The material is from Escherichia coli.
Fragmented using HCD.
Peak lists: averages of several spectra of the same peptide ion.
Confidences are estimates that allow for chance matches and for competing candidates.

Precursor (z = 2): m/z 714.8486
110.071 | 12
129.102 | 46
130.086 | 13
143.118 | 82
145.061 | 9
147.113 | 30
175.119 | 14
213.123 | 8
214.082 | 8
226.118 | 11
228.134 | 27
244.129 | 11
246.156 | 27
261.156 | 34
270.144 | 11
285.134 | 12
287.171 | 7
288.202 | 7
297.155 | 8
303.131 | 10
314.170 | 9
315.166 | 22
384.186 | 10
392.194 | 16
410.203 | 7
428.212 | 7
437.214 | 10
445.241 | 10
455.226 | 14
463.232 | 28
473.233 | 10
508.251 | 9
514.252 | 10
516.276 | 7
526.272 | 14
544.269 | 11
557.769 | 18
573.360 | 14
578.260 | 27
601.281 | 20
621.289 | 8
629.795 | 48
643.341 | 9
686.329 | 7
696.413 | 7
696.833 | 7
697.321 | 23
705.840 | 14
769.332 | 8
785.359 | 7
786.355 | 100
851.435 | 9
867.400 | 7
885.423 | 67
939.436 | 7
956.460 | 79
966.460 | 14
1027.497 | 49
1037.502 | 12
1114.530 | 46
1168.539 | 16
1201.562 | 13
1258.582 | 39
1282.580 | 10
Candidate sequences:
- GLGSSAAVAHDAMNK (very strong, 99%)
Elemental formula: C58H97N19O21S
Calculated monoisotopic mass: 1427.6827 Da
Intensity explained: 82%
Cleavages seen: 12 of 14
Residues whose order the peaks leave open: G1-L2, A9-H10
Annotation:
ion	m/z
H immonium	110.071
y1-H2O	129.102
y1-NH3	130.086
a2	143.118
internal GS	145.061
y1	147.113
b3	228.134
y2-NH3	244.129
y2	261.156
a4	287.171
b4-H2O	297.155
internal GSSA	303.131
b4	315.166
b5-H2O	384.186
y3	392.194
a6	445.241
b6-H2O	455.226
y4	463.232
b6	473.233
y10++	514.252
a7	516.276
b7	544.269
y11++	557.769
y5	578.260
y12++	601.281
y13++	629.795
b8	643.341
parent-H2O++	705.840
y7-NH3	769.332
y7	786.355
b10	851.435
y8	885.423
y9-NH3	939.436
y9	956.460
b11	966.460
y10	1027.497
b12	1037.502
y11	1114.530
b13	1168.539
y12	1201.562
y13	1258.582
b14	1282.580